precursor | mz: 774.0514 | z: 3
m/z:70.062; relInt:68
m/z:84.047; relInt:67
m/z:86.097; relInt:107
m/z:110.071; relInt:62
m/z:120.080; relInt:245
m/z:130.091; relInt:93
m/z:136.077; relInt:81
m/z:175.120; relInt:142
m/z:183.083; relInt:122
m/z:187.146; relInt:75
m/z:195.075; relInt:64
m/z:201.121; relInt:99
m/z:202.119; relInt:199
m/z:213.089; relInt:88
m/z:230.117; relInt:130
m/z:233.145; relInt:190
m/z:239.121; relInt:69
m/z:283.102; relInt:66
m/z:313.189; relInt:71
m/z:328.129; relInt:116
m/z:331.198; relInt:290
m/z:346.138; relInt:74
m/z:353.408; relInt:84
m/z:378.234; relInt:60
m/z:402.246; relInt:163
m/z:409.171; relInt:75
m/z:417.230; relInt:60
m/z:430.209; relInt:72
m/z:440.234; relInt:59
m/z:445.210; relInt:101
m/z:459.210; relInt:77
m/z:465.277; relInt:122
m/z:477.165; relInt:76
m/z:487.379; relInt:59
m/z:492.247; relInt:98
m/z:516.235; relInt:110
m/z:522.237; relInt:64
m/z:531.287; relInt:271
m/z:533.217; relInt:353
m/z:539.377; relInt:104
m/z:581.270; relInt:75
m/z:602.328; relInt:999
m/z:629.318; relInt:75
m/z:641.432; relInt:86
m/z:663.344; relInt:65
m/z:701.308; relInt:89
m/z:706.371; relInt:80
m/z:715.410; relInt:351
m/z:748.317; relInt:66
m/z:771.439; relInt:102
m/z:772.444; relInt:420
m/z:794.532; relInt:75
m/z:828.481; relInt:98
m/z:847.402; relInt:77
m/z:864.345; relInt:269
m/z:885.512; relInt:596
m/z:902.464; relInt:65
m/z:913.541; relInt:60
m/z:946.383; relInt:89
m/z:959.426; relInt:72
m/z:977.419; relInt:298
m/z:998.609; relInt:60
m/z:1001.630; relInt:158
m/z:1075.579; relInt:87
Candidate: TQTSDPAM[Dioxidation]LPTM[Oxidation]IGLLAEAGVR
Confidence: highly likely, 90%
Modifications: dioxidation on M8 and oxidation on M12
Chemical formula: C97H166N26O35S2
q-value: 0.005
Neutral mass: 2319.132 Da
Stretches of unproven order: T1-Q2, T3-D5, P6-A7, P10-M12, A19-V21
Fragment matches: y1 175.12; y4 402.25; y5 531.29; y6 602.33; y7 715.41; y8 828.48; y9 885.51; y10 998.61; b2 230.12; b5 533.22; b7 701.31; b8 864.35; b9 977.42; b2-NH3 213.09; b9-H2O 959.43; a2 202.12; int(PAM[Dioxidation]L) 445.21; imm. P 70.06; imm. L/I 86.10

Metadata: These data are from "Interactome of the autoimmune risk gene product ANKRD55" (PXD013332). This one is from Homo sapiens. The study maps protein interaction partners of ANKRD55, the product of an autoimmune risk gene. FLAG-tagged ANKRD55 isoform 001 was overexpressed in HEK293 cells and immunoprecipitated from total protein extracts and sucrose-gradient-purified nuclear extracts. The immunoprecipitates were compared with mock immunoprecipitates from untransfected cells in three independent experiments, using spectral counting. Sample details: strain: HEK293; material: cells; genotype: overexpression of FLAG-ANKRD55 isoform 001; extract: total protein extract, FLAG immunoprecipitate; method: nanoLC-MS/MS, LTQ Orbitrap XL, DDA CID. The proteins underwent trypsin digestion. Note that fragmentation was by CID.